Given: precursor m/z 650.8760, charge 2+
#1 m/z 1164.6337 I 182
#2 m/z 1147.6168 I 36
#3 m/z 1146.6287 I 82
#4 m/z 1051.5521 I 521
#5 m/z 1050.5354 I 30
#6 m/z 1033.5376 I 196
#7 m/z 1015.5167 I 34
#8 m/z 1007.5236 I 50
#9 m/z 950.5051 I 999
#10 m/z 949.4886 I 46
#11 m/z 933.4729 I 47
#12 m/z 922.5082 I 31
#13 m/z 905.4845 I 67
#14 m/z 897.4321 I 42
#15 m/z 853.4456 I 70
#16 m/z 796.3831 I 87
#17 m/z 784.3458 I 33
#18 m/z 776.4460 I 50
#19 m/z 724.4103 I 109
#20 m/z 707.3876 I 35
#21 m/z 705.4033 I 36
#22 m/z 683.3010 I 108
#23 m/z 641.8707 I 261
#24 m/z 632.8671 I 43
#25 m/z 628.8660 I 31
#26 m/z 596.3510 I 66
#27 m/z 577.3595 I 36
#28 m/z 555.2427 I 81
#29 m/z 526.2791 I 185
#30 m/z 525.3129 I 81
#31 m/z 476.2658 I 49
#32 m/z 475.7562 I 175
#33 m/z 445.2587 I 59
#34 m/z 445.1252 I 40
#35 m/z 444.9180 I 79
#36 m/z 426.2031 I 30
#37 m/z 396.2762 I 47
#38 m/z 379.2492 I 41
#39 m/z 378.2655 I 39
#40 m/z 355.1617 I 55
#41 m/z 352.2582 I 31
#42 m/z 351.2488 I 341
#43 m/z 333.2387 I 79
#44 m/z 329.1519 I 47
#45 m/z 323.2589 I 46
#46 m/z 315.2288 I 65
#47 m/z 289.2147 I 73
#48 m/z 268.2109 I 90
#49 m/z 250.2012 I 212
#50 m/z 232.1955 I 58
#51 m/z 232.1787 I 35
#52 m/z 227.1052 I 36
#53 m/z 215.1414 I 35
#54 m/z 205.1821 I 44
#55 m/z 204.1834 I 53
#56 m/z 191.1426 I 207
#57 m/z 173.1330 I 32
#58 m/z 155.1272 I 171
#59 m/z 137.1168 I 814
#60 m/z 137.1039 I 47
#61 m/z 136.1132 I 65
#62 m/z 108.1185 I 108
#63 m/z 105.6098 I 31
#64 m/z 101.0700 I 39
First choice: K[Label:13C(6)15N(2)]LTPEQAEQIK[Label:13C(6)15N(2)]
Confidence in the match: 99%
Modifications: a heavy SILAC label on K1 and a heavy SILAC label on K11
Chemical formula: C44[13C]12H97N11[15N]4O19
Share of listed intensity explained: 77%
Cleavages seen: 10 of 10
Stretches of unproven order: none
Matched peaks: y1 155.1272; y2 268.2109; y4 525.3129; y5 596.3510; y6 724.4103; y7 853.4456; y8 950.5051; y8 2+ 475.7562; y9 1051.5521; y9 2+ 526.2791; y10 1164.6337; b2 250.2012; b3 351.2488; b6 705.4033; b7 776.4460; b8 905.4845; b9 1033.5376; b10 1146.6287; y1-H2O 137.1168; y3-H2O 378.2655; y6-NH3 707.3876; y8-NH3 933.4729; y10-NH3 1147.6168; b3-H2O 333.2387; precursor-H2O 2+ 641.8707; LT internal 215.1414; PE internal 227.1052; EQA internal 329.1519; PEQ internal 355.1617; PEQA internal 426.2031; PEQAE internal 555.2427; PEQAEQ internal 683.3010; imm(Q) 101.0700; b3 iso1 352.2582; y8 2+ iso1 476.2658

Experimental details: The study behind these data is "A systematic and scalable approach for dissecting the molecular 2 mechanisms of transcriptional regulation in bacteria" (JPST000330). The material is from Escherichia coli. SILAC-labelled E. coli lysates were enriched for proteins binding immobilised promoter DNA versus scrambled DNA, digested and analysed by LC-MS/MS on an LTQ Orbitrap Elite. The protease used was trypsin. Mass spectrometer: LTQ Orbitrap Elite. Fragmentation method: HCD.